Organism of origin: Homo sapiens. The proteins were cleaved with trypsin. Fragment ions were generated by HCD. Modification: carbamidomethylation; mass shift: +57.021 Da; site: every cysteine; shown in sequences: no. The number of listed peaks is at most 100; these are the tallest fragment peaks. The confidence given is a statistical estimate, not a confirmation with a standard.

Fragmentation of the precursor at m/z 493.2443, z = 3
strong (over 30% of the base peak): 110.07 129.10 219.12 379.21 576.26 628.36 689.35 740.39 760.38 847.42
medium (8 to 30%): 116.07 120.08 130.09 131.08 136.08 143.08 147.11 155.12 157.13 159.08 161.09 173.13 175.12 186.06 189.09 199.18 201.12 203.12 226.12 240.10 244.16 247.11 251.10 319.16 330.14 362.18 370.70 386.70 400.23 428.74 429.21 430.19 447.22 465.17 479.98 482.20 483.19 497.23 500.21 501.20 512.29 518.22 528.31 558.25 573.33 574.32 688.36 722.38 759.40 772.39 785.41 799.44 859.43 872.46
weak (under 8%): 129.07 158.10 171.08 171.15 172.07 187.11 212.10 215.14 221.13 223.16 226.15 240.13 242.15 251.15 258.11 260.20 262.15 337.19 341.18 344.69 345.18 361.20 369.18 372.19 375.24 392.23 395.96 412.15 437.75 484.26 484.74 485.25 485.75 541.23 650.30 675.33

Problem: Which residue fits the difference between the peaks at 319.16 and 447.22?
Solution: A gap of 128.06 fits glutamine (Q), residue mass 128.06.

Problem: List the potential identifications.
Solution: STSANGISAIQ[+0.9840]QGDK
Estimated confidence: 99%

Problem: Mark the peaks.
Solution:
y1 +K	147.11
y3 +GD	319.16
y4 +Q	447.22
y5 +Q[+0.9840]	576.26
y6 +I	689.35
y6(2+)	345.18
y7 +A	760.38
y8 +S	847.42
b2 +ST	189.09
b6	518.22
y1-18	129.10
y1-17	130.09
y4-18	429.21
y4-17	430.19
y5-18	558.25
b2-18	171.08
b3-18	258.11
b6-18	500.21
b6-17	501.20
a2	161.09
int(SANG)	330.14

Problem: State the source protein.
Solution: Fanconi anemia group M protein (FANCM, Q8IYD8), residues 425 to 439.

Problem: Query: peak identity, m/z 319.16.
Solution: m/z 319.16 is assigned as y3, that is, the last 3 residues (GDK), charge 1+.

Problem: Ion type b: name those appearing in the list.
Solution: b2 and b6.